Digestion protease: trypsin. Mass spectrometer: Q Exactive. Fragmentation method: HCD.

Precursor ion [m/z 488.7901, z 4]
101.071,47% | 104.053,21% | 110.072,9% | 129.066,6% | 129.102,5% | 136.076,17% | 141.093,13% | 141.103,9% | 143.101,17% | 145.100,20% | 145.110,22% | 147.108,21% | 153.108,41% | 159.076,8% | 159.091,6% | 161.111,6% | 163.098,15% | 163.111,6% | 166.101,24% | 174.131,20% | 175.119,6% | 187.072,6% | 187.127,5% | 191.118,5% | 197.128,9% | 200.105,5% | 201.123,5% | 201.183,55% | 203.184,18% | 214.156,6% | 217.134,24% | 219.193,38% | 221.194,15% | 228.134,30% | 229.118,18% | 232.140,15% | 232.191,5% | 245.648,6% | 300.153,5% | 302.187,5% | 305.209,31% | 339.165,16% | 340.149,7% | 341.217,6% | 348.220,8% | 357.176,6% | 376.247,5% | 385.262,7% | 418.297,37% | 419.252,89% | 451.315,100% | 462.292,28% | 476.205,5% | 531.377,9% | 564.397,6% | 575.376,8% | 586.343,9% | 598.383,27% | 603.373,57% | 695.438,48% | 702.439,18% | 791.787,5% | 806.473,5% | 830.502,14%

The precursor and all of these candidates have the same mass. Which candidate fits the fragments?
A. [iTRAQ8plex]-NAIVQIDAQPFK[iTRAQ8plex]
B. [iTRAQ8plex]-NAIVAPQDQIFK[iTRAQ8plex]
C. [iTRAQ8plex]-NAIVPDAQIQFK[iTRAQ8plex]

Select A ([iTRAQ8plex]-NAIVQIDAQPFK[iTRAQ8plex]). A count of matched b and y ions gives 8 for A, 5 for B and 5 for C.

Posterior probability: 99%
Assigned peaks: 451.315 is y1, 419.252 is b1, 603.373 is b3, 695.438 is y3, 101.071 is imm. Q, 305.209 is tag ion, 462.292 is a2, 598.383 is y2, 702.439 is b4, 830.502 is b5, 586.343 is b3-NH3, 575.376 is a3, 348.220 is y3^2, 341.217 is int. IVQ, 357.176 is int. QID, 806.473 is y4-NH3, 300.153 is int. IDA